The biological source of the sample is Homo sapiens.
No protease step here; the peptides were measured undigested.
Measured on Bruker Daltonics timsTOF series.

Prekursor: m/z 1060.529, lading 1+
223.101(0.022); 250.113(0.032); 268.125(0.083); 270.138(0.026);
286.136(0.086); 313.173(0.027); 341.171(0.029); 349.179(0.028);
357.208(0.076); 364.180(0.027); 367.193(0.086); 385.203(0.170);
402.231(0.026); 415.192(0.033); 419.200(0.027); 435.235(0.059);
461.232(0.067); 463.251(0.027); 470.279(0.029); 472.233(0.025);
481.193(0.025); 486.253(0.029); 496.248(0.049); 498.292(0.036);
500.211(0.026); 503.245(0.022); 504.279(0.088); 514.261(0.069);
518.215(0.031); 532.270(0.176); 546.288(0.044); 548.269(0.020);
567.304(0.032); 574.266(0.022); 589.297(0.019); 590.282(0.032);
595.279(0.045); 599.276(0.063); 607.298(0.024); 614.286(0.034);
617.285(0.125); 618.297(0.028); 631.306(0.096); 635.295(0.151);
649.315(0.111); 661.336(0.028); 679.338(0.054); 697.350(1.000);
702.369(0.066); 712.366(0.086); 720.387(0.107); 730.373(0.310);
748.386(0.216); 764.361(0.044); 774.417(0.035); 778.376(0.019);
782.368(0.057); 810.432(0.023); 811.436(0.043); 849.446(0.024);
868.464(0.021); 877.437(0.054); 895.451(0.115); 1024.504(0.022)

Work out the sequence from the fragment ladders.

The precursor at m/z 1060.529 with charge 1+ has a neutral mass of 1059.522 Da.

b ladder, starting at 1.007 for a proton, read from the N-terminus:
b? 364.180: +363.173 = residues left unassigned
b? 461.232: +97.052 = P
b? 548.269: +87.037 = S
b? 649.315: +101.046 = T
b? 748.386: +99.071 = V
b? 895.451: +147.065 = F
MH+ less water exceeds the last b ion by 147.07, corresponding to F

These steps get as far as {363.173}PSTVFF, leaving the gaps open.

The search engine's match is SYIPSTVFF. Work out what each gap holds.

SYI weighs 363.179, for the gap of 363.173.
Calculated mass 1059.528 Da; observed 1059.522 Da.

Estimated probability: 0.99
Fragment assignments: 268.125 int PST-18 | 286.136 int PST | 364.180 b3 | 385.203 int PSTV | 461.232 b4 | 532.270 int PSTVF | 548.269 b5 | 631.306 b6-18 | 649.315 b6 | 679.338 y6-18 | 697.350 y6 | 720.387 a7 | 730.373 b7-18 | 748.386 b7 | 810.432 y7 | 877.437 b8-18 | 895.451 b8